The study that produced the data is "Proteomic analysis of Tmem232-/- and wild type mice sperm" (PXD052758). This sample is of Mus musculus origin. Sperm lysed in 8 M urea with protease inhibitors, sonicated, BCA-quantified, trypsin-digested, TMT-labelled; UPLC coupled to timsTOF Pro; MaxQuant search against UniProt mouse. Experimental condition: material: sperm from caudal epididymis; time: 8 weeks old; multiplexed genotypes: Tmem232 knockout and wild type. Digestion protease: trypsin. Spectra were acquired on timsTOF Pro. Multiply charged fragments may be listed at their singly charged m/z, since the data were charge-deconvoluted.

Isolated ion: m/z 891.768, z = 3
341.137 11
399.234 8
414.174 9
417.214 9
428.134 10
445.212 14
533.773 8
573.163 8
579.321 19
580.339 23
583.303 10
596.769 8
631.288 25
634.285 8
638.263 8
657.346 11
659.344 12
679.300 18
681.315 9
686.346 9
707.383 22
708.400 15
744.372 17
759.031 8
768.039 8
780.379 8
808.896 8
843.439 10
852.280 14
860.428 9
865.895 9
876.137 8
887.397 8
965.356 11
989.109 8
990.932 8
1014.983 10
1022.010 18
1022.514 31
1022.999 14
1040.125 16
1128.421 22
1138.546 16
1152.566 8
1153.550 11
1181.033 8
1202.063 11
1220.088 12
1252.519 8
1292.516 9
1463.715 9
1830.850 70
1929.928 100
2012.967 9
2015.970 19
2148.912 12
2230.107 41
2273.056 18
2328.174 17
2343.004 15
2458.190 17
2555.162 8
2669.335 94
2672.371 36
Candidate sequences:
1. VDMVWIVGGSSVYQEAMNQPGHLR [0.90]
PTMs: none
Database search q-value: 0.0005
Protein: Dihydrofolate reductase (Dhfr, P00375)
Location: 110-133
Species: Mus musculus
Measured neutral mass: 2672.282 Da
Residues whose order the peaks leave open: V1-M3, G8-Q14, E15-N18, Q19-R24
Assignments: a4 417.21, b4 445.21, b5 631.29, y6 707.38, b6 744.37, b7 843.44, y19^2 1022.01, y19^2 isotope 1022.51, y10 1152.57, y17 1830.85, y18 1929.93, y21 2328.17